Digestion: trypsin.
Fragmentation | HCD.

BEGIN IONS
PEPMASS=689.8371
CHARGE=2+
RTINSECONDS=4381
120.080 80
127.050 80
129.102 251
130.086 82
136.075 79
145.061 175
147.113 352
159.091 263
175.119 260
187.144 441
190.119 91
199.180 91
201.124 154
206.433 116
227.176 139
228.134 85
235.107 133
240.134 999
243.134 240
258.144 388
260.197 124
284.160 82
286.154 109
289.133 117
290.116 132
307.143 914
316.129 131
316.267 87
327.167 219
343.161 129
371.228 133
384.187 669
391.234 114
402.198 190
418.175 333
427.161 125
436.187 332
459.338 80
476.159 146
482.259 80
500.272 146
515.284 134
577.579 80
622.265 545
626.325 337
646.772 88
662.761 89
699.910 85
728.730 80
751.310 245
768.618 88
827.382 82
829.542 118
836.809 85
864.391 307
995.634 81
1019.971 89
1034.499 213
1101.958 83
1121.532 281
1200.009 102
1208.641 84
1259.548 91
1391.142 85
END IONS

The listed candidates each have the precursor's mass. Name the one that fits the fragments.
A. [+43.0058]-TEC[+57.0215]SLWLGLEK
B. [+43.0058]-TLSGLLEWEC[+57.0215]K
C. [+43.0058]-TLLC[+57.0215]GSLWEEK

Answer: B ([+43.0058]-TLSGLLEWEC[+57.0215]K). b and y ions that find a matching peak: 2 for A, 12 for B and 5 for C.

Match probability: 99%
Annotation: y1-18 = 129.102; y1-17 = 130.086; b1 = 145.061; y1 = 147.113; immonium W = 159.091; internal LL-28 = 199.180; internal LS = 201.124; internal LL = 227.176; b2-18 = 240.134; internal LE = 243.134; b2 = 258.144; y2-18 = 289.133; y2-17 = 290.116; y2 = 307.143; internal EW = 316.129; b3-18 = 327.167; internal LSGL = 371.228; b4-18 = 384.187; b4 = 402.198; y3-18 = 418.175; y3 = 436.187; internal WEC[+57.0215] = 476.159; b5 = 515.284; y4 = 622.265; y5 = 751.310; y6 = 864.391; y8 = 1034.499; y9 = 1121.532